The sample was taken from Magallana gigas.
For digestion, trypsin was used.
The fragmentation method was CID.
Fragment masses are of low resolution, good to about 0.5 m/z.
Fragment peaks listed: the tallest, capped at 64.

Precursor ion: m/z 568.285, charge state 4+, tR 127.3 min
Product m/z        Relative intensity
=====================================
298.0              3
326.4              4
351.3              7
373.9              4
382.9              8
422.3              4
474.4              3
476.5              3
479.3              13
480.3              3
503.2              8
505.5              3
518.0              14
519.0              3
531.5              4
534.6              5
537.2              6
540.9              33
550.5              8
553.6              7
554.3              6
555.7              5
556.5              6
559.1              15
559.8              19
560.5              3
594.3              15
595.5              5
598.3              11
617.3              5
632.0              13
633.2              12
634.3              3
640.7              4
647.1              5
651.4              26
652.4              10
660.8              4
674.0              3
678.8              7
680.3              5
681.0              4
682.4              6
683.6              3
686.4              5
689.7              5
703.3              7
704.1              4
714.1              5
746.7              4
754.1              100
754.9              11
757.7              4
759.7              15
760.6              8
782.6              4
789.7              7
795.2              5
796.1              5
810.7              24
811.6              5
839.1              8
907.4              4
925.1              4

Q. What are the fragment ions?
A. {"y3": 351.3, "y4": 422.3, "y5": 479.3, "y6": 594.3, "b13 2+": 754.1, "b15 3+": 559.8, "b16 3+": 598.3, "y15 3+ or b14 3+": 540.9, "y7 or b6": 651.4, "y15 2+ or b14 2+": 810.7, "y5 isotope": 480.3, "y6 isotope": 595.5}

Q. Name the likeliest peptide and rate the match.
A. DVDPSHKWEIIGELGDGAFGK
Match probability: 99%

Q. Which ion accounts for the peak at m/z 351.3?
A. At m/z 351.3 the ion is y3, which denotes the last 3 residues (FGK), charge 1+.

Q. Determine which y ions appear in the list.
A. y3, y4, y5 and y6.

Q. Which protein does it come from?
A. Serine/threonine-protein kinase 10 (CGI_10009786, K1PC81), residues 31 to 51 (shared; other genes: 1).

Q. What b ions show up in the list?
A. b13, b15 and b16.